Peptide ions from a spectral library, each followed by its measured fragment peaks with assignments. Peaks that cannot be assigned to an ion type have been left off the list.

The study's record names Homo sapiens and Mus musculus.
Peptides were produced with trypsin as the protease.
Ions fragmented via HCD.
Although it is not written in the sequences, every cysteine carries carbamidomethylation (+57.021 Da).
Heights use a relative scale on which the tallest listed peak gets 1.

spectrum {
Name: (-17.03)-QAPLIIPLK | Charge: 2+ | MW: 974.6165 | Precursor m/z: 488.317
357.249 (1.000) <y3>
183.150 (0.783) <int. PL-CO>
147.113 (0.556) <y1>
211.144 (0.526) <int. PL>
280.129 (0.497) <b3>
470.336 (0.371) <y4>
129.102 (0.331) <y1-H2O>
324.227 (0.289) <int. PLI>
130.086 (0.240) <y1-NH3>
260.198 (0.194) <y2>
365.218 (0.186) <a4>
393.213 (0.178) <b4>
583.415 (0.107) <y5>
155.082 (0.104) <a2>
437.312 (0.052) <int. PLII>
}
Match confidence: almost certain

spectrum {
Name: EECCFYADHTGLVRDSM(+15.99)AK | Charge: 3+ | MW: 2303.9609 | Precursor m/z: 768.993
133.043 (1.000) <imm C(cam)>
129.103 (0.727) <y1-H2O>
790.880 (0.677) <y14++ iso1>
401.112 (0.623) <b3-H2O>
790.380 (0.619) <y14++>
863.915 (0.538) <y15++>
231.098 (0.516) <a2>
708.849 (0.486) <y13++>
758.382 (0.410) <y14-CH4SO++>
615.816 (0.410) <y11++>
241.082 (0.354) <b2-H2O>
259.092 (0.271) <b2>
673.333 (0.265) <y12++>
831.918 (0.256) <y15-CH4SO++>
147.113 (0.255) <y1>
943.932 (0.250) <y16++>
676.850 (0.227) <y13-CH4SO++>
911.931 (0.217) <y16-CH4SO++>
583.820 (0.200) <y11-CH4SO++>
1023.951 (0.182) <y17++>
110.072 (0.177) <imm H>
102.055 (0.173) <a1>
991.948 (0.169) <y17-CH4SO++>
130.086 (0.160) <y1-NH3>
682.968 (0.153) <y17+++>
762.993 (0.140) <precursor-H2O+++>
452.219 (0.139) <y4>
419.123 (0.137) <b3>
1093.569 (0.127) <y10>
781.874 (0.125) <y14-NH3++>
561.144 (0.124) <b4-H2O>
781.374 (0.118) <y14-H2O++>
218.150 (0.115) <y2>
468.139 (0.115) <int. CCF>
120.081 (0.113) <imm F>
1029.568 (0.111) <y10-CH4SO>
}
Match confidence: almost certain